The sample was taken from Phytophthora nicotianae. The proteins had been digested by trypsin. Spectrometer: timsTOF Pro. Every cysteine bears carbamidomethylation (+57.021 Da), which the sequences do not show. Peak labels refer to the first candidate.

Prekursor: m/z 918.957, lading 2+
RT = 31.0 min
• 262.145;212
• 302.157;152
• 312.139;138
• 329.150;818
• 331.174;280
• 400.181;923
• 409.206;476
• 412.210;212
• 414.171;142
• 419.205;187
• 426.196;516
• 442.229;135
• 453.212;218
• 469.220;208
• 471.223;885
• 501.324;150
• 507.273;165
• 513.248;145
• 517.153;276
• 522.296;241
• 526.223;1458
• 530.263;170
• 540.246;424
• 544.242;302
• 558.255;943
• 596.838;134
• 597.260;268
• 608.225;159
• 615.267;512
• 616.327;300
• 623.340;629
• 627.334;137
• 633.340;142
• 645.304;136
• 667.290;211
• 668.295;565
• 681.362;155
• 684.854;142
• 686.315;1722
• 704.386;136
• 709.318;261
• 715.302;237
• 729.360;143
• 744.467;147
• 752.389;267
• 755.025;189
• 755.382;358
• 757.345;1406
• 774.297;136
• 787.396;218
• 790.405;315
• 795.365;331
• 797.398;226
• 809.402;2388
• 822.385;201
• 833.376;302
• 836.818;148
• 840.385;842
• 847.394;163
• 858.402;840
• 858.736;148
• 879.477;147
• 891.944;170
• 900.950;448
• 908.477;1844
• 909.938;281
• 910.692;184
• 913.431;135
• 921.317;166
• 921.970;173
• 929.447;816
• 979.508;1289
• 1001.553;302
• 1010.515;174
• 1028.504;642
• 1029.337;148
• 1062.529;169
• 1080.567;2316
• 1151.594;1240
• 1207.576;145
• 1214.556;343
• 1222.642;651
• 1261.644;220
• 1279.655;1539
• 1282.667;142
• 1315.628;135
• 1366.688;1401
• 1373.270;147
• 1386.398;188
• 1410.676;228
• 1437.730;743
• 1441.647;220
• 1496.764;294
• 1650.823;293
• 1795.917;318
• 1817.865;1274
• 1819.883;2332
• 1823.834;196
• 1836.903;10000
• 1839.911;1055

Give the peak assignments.
262.145 is y2, 409.206 is y3, 522.296 is y4, 623.340 is y5, 752.389 is y6, 809.402 is y7, 908.477 is y8, 979.508 is y9, 1080.567 is y10, 1151.594 is y11, 1222.642 is y12, 1279.655 is y13, 1366.688 is y14, 1437.730 is y15, 790.405 is y17++, 1650.823 is y18, 329.150 is b4, 400.181 is b5, 471.223 is b6, 558.255 is b7, 615.267 is b8, 686.315 is b9, 757.345 is b10, 858.402 is b11, 929.447 is b12, 1028.504 is b13, 1214.556 is b15, 1315.628 is b16, 1062.529 is y10-H2O, 1261.644 is y13-H2O, 453.212 is b6-H2O, 540.246 is b7-H2O, 597.260 is b8-H2O, 668.295 is b9-H2O, 840.385 is b11-H2O, 1410.676 is b17-H2O, 530.263 is a7, 729.360 is a10, 909.938 is prec-H2O++, 1836.903 is prec

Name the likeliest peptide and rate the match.
1. ADAAAASGAATAVGETIFDK, 0.99

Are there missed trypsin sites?
No.

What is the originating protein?
14 kDa zinc-binding protein (AM587_10011100, W2M2E2), residues 37 to 56 (other genes whose proteins hold it: 1).

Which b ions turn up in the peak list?
b4, b5, b6, b7, b8, b9, b10, b11, b12, b13, b15 and b16.